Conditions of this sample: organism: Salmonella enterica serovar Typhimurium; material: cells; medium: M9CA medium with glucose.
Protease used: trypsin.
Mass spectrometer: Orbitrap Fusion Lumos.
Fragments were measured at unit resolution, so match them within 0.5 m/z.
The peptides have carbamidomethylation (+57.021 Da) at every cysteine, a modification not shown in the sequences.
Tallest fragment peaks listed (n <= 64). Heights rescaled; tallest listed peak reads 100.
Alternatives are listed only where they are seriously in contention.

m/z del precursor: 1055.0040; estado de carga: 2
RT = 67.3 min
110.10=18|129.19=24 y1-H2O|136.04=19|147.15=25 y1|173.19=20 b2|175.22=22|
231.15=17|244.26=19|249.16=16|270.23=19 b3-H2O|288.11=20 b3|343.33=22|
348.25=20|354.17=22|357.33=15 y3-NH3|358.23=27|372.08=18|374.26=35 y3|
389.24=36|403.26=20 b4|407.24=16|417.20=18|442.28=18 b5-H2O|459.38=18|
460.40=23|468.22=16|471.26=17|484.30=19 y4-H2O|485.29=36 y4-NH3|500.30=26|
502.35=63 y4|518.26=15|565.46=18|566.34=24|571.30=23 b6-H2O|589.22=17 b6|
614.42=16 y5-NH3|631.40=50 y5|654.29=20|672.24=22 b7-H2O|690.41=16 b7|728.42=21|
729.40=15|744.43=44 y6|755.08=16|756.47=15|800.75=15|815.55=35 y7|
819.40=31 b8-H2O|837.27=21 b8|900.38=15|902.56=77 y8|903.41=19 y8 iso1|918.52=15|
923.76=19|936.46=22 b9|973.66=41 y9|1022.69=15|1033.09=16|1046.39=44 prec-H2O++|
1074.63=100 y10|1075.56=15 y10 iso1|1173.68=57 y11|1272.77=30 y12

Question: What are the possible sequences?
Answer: ATDDGETM(ox)VVTASAIEQNLK, near certain, 99%

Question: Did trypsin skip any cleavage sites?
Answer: None.

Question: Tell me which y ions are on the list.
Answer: y1, y3, y4, y5, y6, y7, y8, y9, y10, y11 and y12.